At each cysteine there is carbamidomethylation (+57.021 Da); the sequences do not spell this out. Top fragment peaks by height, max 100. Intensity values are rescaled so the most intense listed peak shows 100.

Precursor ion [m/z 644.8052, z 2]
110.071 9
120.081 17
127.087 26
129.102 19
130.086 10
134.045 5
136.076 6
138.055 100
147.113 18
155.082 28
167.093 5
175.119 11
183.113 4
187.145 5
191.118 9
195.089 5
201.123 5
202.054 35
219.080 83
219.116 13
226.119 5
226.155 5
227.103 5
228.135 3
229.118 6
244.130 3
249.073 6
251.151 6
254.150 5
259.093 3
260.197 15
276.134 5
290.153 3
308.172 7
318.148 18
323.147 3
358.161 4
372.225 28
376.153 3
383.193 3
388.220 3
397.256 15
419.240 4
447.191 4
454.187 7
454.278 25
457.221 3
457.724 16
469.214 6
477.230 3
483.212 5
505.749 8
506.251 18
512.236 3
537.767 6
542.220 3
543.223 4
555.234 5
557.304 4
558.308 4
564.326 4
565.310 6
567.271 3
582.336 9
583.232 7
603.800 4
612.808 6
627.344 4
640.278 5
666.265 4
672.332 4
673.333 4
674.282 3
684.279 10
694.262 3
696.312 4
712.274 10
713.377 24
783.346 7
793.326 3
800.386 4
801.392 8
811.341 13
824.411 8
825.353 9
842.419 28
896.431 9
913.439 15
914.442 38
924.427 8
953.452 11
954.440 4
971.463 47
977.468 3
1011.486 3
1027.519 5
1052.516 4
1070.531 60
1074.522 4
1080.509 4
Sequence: AM[Oxidation]VEEMQGHLK (0.99)
Precursor mass error: +0.5 ppm; Matched intensity: 44%; Residues the ladder does not order: A1-M2
Labelled peaks:
147.113,y(1)
260.197,y(2)
397.256,y(3)
454.278,y(4)
582.336,y(5)
713.377,y(6)
842.419,y(7)
971.463,y(8)
1070.531,y(9)
219.080,b(2)
318.148,b(3)
447.191,b(4)
129.102,y(1)-H2O
130.086,y(1)-NH3
565.310,y(5)-NH3
824.411,y(7)-H2O
953.452,y(8)-H2O
954.440,y(8)-NH3
477.230,y(8)-H2O(2+)
1052.516,y(9)-H2O
155.082,b(2)-CH4SO
254.150,b(3)-CH4SO
383.193,b(4)-CH4SO
512.236,b(5)-CH4SO
290.153,a(3)
612.808,prec-CH4SO(2+)
308.172,internal-GHL
323.147,internal-QGH
358.161,internal-VEE
376.153,internal-M[Oxidation]VE
454.187,internal-MQGH
110.071,imm(H)

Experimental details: organism=Homo sapiens. Proteins were proteolysed with trypsin. The experiment used HCD for fragmentation.